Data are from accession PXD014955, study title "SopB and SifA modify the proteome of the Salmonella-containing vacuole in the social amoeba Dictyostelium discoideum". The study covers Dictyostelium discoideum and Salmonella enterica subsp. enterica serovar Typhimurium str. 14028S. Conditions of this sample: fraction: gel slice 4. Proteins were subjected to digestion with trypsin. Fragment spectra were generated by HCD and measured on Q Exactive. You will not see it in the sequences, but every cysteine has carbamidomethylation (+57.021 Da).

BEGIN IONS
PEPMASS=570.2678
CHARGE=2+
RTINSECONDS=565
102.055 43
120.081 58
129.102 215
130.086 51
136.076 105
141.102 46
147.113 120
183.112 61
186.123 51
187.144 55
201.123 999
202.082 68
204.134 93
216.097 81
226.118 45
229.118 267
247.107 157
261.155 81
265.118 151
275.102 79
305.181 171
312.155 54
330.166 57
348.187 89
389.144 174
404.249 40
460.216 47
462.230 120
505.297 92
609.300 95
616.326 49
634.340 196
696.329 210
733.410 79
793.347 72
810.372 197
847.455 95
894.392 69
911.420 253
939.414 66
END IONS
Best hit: DLTNSFNSNK (near certain, 99%)
Formula: C47H74N14O19
Calculated monoisotopic mass: 1138.5255 Da
Explained intensity: 62%
Bond coverage: 8 of 9
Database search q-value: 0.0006
Neutral mass: 1138.521 Da
Ion assignments:
201.123 a2
229.118 b2
911.420 y8
129.102 y1-H2O
696.329 y6
810.372 y7
462.230 y4
147.113 y1
609.300 y5
348.187 y3
216.097 internal TN
261.155 y2
793.347 y7-NH3
894.392 y8-NH3
202.082 internal NS
120.081 imm F
330.166 b3
312.155 b3-H2O
130.086 y1-NH3